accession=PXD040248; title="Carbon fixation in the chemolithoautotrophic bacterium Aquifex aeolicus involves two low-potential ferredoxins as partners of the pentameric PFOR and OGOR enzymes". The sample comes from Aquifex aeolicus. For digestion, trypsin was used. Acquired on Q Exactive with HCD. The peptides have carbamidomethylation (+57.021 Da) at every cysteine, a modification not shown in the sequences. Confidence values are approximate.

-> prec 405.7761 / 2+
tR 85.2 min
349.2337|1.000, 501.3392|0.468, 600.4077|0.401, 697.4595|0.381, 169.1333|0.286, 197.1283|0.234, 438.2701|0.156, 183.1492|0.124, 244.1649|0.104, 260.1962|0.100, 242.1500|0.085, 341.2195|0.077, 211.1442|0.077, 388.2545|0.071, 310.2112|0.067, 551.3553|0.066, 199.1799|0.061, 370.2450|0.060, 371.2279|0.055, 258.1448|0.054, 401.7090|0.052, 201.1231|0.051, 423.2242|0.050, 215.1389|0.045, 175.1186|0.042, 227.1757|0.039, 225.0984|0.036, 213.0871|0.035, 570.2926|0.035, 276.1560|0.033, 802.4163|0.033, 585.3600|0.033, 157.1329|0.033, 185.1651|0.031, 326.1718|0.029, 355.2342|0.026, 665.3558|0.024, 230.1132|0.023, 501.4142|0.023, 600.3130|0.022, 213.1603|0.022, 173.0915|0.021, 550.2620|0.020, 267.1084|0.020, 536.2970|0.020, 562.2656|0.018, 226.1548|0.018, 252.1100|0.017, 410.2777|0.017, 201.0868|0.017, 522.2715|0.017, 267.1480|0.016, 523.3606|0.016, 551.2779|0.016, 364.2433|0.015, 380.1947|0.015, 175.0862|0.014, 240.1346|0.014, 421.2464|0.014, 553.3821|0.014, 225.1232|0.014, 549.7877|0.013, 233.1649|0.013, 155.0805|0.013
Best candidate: LPVIQIK, very strong, 98%
Modifications: none; Error: +0.2 ppm; Explained intensity: 76%; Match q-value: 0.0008; Organism: Aquifex aeolicus
Peak assignments:
349.2337|1.000 y6 2+, 501.3392|0.468 y4, 600.4077|0.401 y5, 697.4595|0.381 y6, 169.1333|0.286 PV-CO internal, 197.1283|0.234 PV internal, 438.2701|0.156 PVIQ internal, 183.1492|0.124 a2, 244.1649|0.104 unassigned, 260.1962|0.100 y2, 242.1500|0.085 IQ internal, 341.2195|0.077 VIQ internal, 211.1442|0.077 b2, 388.2545|0.071 y3, 310.2112|0.067 b3, 551.3553|0.066 b5, 199.1799|0.061 unassigned, 370.2450|0.060 y3-H2O, 371.2279|0.055 y3-NH3, 258.1448|0.054 unassigned, 401.7090|0.052 unassigned, 201.1231|0.051 unassigned, 423.2242|0.050 unassigned, 215.1389|0.045 unassigned, 175.1186|0.042 unassigned, 227.1757|0.039 unassigned, 225.0984|0.036 unassigned, 213.0871|0.035 unassigned, 570.2926|0.035 unassigned, 276.1560|0.033 unassigned, 802.4163|0.033 unassigned, 585.3600|0.033 unassigned, 157.1329|0.033 unassigned, 185.1651|0.031 VI-CO internal, 326.1718|0.029 unassigned, 355.2342|0.026 IQI internal, 665.3558|0.024 unassigned, 230.1132|0.023 unassigned, 501.4142|0.023 unassigned, 600.3130|0.022 unassigned, 213.1603|0.022 VI internal, 173.0915|0.021 unassigned, 550.2620|0.020 unassigned, 267.1084|0.020 unassigned, 536.2970|0.020 unassigned, 562.2656|0.018 unassigned, 226.1548|0.018 unassigned, 252.1100|0.017 unassigned, 410.2777|0.017 unassigned, 201.0868|0.017 unassigned, 522.2715|0.017 unassigned, 267.1480|0.016 unassigned, 523.3606|0.016 a5, 551.2779|0.016 unassigned, 364.2433|0.015 unassigned, 380.1947|0.015 unassigned, 175.0862|0.014 unassigned, 240.1346|0.014 unassigned, 421.2464|0.014 unassigned, 553.3821|0.014 unassigned, 225.1232|0.014 unassigned, 549.7877|0.013 unassigned, 233.1649|0.013 unassigned, 155.0805|0.013 unassigned